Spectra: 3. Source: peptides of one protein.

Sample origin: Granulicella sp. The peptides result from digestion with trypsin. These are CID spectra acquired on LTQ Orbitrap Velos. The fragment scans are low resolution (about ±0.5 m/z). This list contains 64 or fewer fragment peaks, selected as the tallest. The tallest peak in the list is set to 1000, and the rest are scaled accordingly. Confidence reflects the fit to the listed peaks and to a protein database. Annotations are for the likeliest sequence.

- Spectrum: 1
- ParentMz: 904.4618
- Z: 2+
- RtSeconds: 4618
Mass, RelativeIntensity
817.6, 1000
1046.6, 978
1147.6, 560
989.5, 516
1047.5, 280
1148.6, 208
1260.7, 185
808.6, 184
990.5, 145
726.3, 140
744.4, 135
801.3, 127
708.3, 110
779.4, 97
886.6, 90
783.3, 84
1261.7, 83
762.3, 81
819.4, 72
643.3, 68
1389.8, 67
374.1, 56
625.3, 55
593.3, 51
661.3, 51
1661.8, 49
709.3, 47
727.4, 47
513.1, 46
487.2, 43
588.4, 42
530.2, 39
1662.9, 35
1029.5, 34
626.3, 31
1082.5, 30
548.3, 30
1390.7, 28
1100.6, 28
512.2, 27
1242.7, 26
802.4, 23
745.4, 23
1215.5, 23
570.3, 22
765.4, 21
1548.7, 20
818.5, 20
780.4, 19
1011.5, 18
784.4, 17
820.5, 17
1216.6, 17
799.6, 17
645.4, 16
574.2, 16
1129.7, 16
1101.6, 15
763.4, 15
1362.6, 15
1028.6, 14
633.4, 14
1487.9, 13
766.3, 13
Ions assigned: y5+ at 593.3, y6+ +D at 708.3, y7+ +A at 779.4, y9+ +PI at 989.5, y10+ +G at 1046.6, y11+ +T at 1147.6, y12+ +L at 1260.7, y13+ +E at 1389.8, y15++ +PF at 817.6, b5+ at 548.3, b6+ +L at 661.3, b7+ +T at 762.3, b8+ +G at 819.4, b11+ +PIA at 1100.6, b12+ +D at 1215.5, b13+ +F at 1362.6, b15+ +DA at 1548.7, b16+ +I at 1661.8, y12-H2O+ at 1242.7, y15-H2O++ at 808.6, b5-H2O+ at 530.2, b6-H2O+ at 643.3, b7-H2O+ at 744.4, b8-H2O+ at 801.3, b10-H2O+ at 1011.5, b11-H2O+ at 1082.5, y6+ iso1 at 709.3, b7-H2O+ iso1 at 745.4, b7+ iso1 at 763.4, y7+ iso1 at 780.4, b8-H2O+ iso1 at 802.4, b8+ iso1 at 820.5, y9+ iso1 at 990.5, y10+ iso1 at 1047.5, b11+ iso1 at 1101.6, y11+ iso1 at 1148.6, b12+ iso1 at 1216.6, y12+ iso1 at 1261.7, y13+ iso1 at 1390.7, b16+ iso1 at 1662.9
Assignment: SSPFELTGPIADFDAIK (confidence 0.99)

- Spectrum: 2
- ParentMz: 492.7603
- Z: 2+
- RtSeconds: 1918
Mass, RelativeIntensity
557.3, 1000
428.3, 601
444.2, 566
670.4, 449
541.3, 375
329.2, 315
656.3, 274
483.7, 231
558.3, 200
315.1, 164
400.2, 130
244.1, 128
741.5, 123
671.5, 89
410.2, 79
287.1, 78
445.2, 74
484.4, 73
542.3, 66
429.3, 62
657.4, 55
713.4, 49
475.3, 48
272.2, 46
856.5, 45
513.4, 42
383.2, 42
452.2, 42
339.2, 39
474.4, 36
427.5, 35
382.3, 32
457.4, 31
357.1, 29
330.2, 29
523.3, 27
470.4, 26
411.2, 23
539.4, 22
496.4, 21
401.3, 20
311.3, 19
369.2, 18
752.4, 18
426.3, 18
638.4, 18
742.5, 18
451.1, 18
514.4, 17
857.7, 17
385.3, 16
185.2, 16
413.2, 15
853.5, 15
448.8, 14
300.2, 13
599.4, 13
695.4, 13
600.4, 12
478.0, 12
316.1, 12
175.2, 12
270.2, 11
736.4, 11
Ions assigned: y2+ +PR at 272.2, y3+ +G at 329.2, y4+ +D at 444.2, y5+ +I at 557.3, y6+ +L at 670.4, y7+ +A at 741.5, y8+ +D at 856.5, y9++ +G at 457.4, b3+ +AGD at 244.1, b4+ +A at 315.1, b5+ +L at 428.3, b6+ +I at 541.3, b7+ +D at 656.3, b8+ +G at 713.4, b5-H2O+ at 410.2, b6-H2O+ at 523.3, a4+ at 287.1, a5+ at 400.2, a6+ at 513.4, parent-H2O++ at 483.7, b5-H2O+ iso1 at 411.2, b5+ iso1 at 429.3, y4+ iso1 at 445.2, b6+ iso1 at 542.3, y5+ iso1 at 558.3, b7+ iso1 at 657.4, y6+ iso1 at 671.5, y7+ iso1 at 742.5
Assignment: AGDALIDGPR (confidence 0.99)

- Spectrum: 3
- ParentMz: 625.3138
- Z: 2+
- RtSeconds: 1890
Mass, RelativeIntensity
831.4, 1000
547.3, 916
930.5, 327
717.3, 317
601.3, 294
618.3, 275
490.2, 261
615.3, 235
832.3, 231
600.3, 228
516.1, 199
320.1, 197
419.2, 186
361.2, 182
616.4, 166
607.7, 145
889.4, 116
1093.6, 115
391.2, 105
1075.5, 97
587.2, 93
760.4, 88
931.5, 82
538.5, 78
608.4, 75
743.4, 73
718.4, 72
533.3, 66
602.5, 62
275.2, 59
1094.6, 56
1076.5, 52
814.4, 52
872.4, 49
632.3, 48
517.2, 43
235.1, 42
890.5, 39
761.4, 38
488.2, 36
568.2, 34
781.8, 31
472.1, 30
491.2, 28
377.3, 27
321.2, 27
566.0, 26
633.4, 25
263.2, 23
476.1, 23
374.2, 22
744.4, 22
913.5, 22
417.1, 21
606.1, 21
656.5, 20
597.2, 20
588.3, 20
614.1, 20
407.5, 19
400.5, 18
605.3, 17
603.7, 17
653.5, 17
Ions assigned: y3+ +GER at 361.2, y4+ +E at 490.2, y5+ +Q at 618.3, y6+ +V at 717.3, y7+ +N at 831.4, y8+ +V at 930.5, y9+ +Y at 1093.6, y9++ at 547.3, b3+ +GVY at 320.1, b4+ +V at 419.2, b5+ +N at 533.3, b6+ +V at 632.3, b7+ +Q at 760.4, b8+ +E at 889.4, b10+ +GE at 1075.5, y4-H2O+ at 472.1, y5-H2O+ at 600.3, y5-NH3+ at 601.3, y7-NH3+ at 814.4, b5-NH3+ at 516.1, b6-NH3+ at 615.3, b7-NH3+ at 743.4, b8-NH3+ at 872.4, a4+ at 391.2, y4+ iso1 at 491.2, b5-NH3+ iso1 at 517.2, b6+ iso1 at 633.4, y6+ iso1 at 718.4, b7-NH3+ iso1 at 744.4, b7+ iso1 at 761.4, y7+ iso1 at 832.3, b8+ iso1 at 890.5, y8+ iso1 at 931.5, y9+ iso1 at 1094.6
Assignment: GVYVNVQEGER (confidence 0.99)

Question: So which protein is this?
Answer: DNA-directed RNA polymerase subunit beta' (rpoC, A0A4Q0T5L3, Granulicella sibirica).

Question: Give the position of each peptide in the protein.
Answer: SSPFELTGPIADFDAIK (4-20), GVYVNVQEGER (1177-1187), AGDALIDGPR (1190-1199).

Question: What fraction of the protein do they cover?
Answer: Residue count: 38 covered of 1396 total (3%).